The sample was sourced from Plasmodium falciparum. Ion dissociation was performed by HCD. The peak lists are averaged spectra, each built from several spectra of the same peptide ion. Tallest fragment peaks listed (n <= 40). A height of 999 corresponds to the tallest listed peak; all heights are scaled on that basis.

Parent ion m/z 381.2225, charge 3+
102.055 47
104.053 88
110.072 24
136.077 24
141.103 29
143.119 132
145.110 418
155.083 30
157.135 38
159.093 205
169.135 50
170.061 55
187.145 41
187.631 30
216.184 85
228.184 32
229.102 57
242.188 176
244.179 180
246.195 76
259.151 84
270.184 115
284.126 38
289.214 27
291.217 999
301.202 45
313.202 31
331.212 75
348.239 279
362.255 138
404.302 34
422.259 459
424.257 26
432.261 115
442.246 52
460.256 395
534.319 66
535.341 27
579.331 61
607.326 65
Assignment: [+144.1021]-VSEFLMK[+144.1021]
Est. probability: 99%
Mods: an iTRAQ 4-plex tag on the N-terminus and an iTRAQ 4-plex tag on K7; Formula: C47[13C]6H88N10[15N]2O13S; Calculated mass: 1140.6457 Da; Explained intensity: 63%; Backbone bonds with an ion: 6 of 6; Stretches of unproven order: none
Fragment annotation:
102.055 47 Imm-E
104.053 88 Imm-M
110.072 24 none
136.077 24 none
141.103 29 none
143.119 132 none
145.110 418 cleaved tag
155.083 30 none
157.135 38 none
159.093 205 none
169.135 50 none
170.061 55 none
187.145 41 none
187.631 30 none
216.184 85 a(1)
228.184 32 none
229.102 57 none
242.188 176 none
244.179 180 b(1)
246.195 76 none
259.151 84 none
270.184 115 none
284.126 38 none
289.214 27 none
291.217 999 y(1)
301.202 45 none
313.202 31 b(2)-H2O
331.212 75 b(2)
348.239 279 none
362.255 138 none
404.302 34 none
422.259 459 y(2)
424.257 26 none
432.261 115 a(3)
442.246 52 b(3)-H2O
460.256 395 b(3)
534.319 66 none
535.341 27 y(3)
579.331 61 a(4)
607.326 65 b(4)